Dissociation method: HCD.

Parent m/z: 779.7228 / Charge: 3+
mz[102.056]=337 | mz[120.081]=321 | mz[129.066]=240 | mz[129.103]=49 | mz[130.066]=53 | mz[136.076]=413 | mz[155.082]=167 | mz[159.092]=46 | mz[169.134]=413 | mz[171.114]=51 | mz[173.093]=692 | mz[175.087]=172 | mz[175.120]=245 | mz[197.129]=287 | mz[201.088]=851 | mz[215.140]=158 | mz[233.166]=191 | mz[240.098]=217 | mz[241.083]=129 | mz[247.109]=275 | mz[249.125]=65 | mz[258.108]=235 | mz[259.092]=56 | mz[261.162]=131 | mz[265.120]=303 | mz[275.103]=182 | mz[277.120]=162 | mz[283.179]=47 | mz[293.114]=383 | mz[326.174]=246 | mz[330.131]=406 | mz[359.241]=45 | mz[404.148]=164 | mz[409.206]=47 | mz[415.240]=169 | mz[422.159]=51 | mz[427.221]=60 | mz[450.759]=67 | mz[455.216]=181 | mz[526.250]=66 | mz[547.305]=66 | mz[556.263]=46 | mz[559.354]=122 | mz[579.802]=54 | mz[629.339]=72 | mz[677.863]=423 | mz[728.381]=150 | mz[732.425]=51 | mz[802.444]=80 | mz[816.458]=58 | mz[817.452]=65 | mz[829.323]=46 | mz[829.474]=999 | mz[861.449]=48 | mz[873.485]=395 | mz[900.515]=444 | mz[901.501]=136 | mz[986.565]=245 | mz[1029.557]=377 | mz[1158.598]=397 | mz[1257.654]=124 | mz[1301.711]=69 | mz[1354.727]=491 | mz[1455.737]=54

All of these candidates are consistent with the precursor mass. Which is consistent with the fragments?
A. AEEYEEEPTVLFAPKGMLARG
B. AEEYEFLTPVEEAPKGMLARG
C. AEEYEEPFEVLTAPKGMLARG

Option: B; peptide: AEEYEFLTPVEEAPKGMLARG. Matched b and y ions stand at 8 for A, 16 for B and 8 for C.

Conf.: 0.99
Ions assigned: imm E 102.06, imm F 120.08, imm Y 136.08, internal-PV-CO 169.13, a2 173.09, internal-PV 197.13, b2 201.09, internal-LT 215.14, internal-FL-CO 233.17, internal-EE-H2O 241.08, internal-EF-CO 249.13, internal-EE 259.09, internal-FL 261.16, internal-EY-CO 265.12, internal-EY-H2O 275.10, internal-EF 277.12, internal-PKG 283.18, internal-EY 293.11, internal-PVE 326.17, b3 330.13, internal-EEY-H2O 404.15, y8^2+ 415.24, internal-EEY 422.16, internal-TPVE 427.22, y9^2+ 450.76, internal-PVEE 455.22, internal-PVEEA 526.25, y5 547.31, y11^2+ 579.80, y12^2+ 629.34, y13^2+ 677.86, y14^2+ 728.38, y7 732.43, y8 829.47, y9 900.52, y10 1029.56, y11 1158.60, y12 1257.65, y13 1354.73